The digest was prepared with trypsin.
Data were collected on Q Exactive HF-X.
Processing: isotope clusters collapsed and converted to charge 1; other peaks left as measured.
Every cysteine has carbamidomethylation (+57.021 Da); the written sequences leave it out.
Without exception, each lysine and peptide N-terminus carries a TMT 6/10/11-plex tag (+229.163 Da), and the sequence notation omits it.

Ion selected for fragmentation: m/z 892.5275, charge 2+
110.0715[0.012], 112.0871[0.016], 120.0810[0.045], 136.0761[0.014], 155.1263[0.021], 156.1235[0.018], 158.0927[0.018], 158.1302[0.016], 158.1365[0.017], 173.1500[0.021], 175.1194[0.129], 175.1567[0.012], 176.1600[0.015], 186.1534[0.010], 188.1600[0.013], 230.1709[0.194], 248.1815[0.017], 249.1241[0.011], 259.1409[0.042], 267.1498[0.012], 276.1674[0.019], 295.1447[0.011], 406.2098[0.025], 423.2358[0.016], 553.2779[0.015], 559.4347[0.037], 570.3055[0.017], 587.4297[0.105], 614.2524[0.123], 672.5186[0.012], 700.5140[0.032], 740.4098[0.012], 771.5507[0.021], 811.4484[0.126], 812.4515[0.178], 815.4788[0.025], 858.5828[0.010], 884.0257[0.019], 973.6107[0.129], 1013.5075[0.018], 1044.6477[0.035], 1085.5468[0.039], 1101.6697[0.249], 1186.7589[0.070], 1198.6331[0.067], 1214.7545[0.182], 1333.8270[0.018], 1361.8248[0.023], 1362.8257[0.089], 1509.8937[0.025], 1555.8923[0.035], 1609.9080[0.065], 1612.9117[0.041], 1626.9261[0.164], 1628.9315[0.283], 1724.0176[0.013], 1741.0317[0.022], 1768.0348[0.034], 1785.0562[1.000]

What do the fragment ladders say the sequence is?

Precursor m/z 892.5275 at 2+ works out to 1783.040 Da neutral mass.

y-ion series, C-terminus onward, starting at 19.018 (water plus a proton):
y1 175.1194: +156.1016 = R
y2 276.1674: +101.0480 = T
y3 423.2358: +147.0684 = F
y4 570.3055: +147.0697 = F
y6 740.4098: +170.1043 = a mass that would fit A + V, or G + L/I
y7 811.4484: +71.0386 = A
y9 1013.5075: +202.0591 = a mass that would fit A + M, or D + S
Remaining mass between the last y ion and MH+: 770.54 = a gap (residues unknown)

The b series is read from the N-terminus and starts from a proton (1.007):
b1 587.4297: +586.4224 = K(+229.16) with the terminal +229.16
b2 700.5140: +113.0843 = L/I
b3 771.5507: +71.0367 = A
b4 858.5828: +87.0321 = S
b5 973.6107: +115.0279 = D
b6 1044.6477: +71.0370 = A
b7 1101.6697: +57.0220 = G
b8 1214.7545: +113.0848 = L/I
b9 1361.8248: +147.0703 = F
Step from the final b ion to the whole peptide (MH+ - H2O): 404.21 = a gap (residues unknown)

Peptide match KLASDAGIFFTR; calc. mass 1783.040 Da. The steps do not tell L from I, so the letters chosen there are not shown by the ladders.

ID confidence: 0.99
Fragment assignments: y(1) +R at 175.12 | y(2) +T at 276.17 | y(3) +F at 423.24 | y(4) +F at 570.31 | y(6) +GI at 740.41 | y(7) +A at 811.45 | y(9) +SD at 1013.51 | b(1) +K at 587.43 | b(2) +L at 700.51 | b(3) +A at 771.55 | b(4) +S at 858.58 | b(5) +D at 973.61 | b(6) +A at 1044.65 | b(7) +G at 1101.67 | b(8) +I at 1214.75 | b(9) +F at 1361.82 | y(1)-NH3 at 158.09 | y(2)-NH3 at 259.14 | y(3)-NH3 at 406.21 | y(4)-NH3 at 553.28 | a(1) at 559.43 | a(2) at 672.52 | a(8) at 1186.76 | a(9) at 1333.83 | imm R-NH3 at 112.09 | imm F at 120.08 | cleaved tag at 230.17